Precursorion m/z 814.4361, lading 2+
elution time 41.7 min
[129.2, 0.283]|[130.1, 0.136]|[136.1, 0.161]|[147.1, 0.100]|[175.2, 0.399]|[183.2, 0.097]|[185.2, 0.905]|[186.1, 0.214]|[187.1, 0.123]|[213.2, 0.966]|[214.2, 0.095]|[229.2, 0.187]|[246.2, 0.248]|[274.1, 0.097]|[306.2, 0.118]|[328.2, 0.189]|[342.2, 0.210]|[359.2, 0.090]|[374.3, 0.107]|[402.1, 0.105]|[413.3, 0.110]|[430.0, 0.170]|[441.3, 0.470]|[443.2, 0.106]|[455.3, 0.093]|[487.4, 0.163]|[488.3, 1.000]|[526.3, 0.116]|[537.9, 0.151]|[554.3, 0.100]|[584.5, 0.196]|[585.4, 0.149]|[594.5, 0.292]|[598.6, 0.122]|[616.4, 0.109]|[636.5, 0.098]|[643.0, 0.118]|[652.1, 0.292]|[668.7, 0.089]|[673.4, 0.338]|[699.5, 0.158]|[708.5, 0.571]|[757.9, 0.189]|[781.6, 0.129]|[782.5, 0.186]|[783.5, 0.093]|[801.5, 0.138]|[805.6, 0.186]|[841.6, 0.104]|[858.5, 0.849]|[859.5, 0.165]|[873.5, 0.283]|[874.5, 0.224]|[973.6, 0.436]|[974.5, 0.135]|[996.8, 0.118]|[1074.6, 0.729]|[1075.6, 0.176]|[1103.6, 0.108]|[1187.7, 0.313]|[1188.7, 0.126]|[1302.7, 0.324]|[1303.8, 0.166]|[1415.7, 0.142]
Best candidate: IVLDLTDGQGKPSER
Match probability: 0.99
Calculated monoisotopic mass: 1626.8577 Da | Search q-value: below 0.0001 | Protein's organism: Mycolicibacterium smegmatis | Order not fixed by the main ion series: P12-E14
Interpreted peaks: 488.3 (y4), 213.2 (b2), 185.2 (a2), 858.5 (y8), 1074.6 (y10), 708.5 (y13++), 441.3 (b4), 973.6 (y9), 175.2 (y1), 673.4 (y6), 1302.7 (y12), 1187.7 (y11), 652.1 (y12++), 594.5 (y11++), 757.9 (y14++), 805.6 (parent-H2O++), 1075.6 (y10 iso1), 430.0 (y8++), 1303.8 (y12 iso1), 859.5 (y8 iso1), 487.4 (y9++), 537.9 (y10++), 1415.7 (y13), 801.5 (y7), 974.5 (y9 iso1), 1188.7 (y11 iso1), 526.3 (a5), 413.3 (a4), 616.4 (y5), 374.3 (y3-NH3), 554.3 (b5)

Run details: Sample organism: Mycolicibacterium smegmatis. Conditions of this sample: material: whole cells; medium: Middlebrook 7H9; time: mid-exponential phase (OD600 0.8); genotype: wild type. Proteins were subjected to digestion with trypsin. What were the spectra measured on? Orbitrap Fusion. The fragment scans are low resolution (about ±0.5 m/z).